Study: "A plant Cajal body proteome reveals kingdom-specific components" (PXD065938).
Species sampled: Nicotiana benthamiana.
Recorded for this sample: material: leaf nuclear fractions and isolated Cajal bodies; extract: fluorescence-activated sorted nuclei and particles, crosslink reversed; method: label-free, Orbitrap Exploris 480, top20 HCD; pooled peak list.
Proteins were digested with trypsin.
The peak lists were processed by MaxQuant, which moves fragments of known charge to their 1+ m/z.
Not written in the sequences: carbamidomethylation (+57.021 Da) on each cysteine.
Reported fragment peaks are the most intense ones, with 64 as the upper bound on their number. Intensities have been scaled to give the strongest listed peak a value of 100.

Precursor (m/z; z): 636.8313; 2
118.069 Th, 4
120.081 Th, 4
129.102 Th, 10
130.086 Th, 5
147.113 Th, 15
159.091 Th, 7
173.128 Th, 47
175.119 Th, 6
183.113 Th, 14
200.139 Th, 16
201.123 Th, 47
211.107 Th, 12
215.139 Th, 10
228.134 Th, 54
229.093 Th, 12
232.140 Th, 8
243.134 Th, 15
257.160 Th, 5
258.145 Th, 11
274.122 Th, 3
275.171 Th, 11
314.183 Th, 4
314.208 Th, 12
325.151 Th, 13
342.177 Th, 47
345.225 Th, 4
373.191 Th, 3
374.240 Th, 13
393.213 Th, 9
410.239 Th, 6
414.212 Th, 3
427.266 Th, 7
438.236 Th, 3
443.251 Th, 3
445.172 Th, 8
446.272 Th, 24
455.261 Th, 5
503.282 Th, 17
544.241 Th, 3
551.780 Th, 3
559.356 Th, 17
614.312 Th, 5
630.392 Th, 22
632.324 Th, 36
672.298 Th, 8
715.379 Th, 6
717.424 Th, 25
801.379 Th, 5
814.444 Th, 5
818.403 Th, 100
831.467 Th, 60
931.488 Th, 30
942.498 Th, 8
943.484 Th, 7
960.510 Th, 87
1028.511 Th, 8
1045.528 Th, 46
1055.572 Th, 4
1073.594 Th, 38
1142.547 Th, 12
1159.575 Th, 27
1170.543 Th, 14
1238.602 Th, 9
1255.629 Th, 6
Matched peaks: [(129.102, "y1-H2O"), (130.086, "y1-NH3"), (147.113, "y1"), (159.091, "imm(W)"), (200.139, "a2"), (211.107, "b2-NH3"), (228.134, "b2"), (229.093, "int. NN"), (257.160, "y2-H2O"), (258.145, "y2-NH3"), (275.171, "y2"), (314.183, "a3"), (325.151, "b3-NH3"), (342.177, "b3"), (374.240, "y3"), (414.212, "int. NLW"), (427.266, "a4"), (438.236, "b4-NH3"), (445.172, "int. WEE"), (455.261, "b4"), (503.282, "y4"), (544.241, "int. WEEV"), (614.312, "y5-H2O"), (632.324, "y5"), (801.379, "y6-NH3"), (818.403, "y6"), (931.488, "y7"), (1028.511, "y8-NH3"), (1045.528, "y8"), (1142.547, "y9-NH3"), (1159.575, "y9")]
Candidate: INNLWEEVQK (prob. 99%)
Mods: none
Molecular formula: C57H89N15O18
Monoisotopic mass: 1271.6510 Da
Precursor error: -2.3 ppm
Intensity explained: 51%
Order taken from the database: none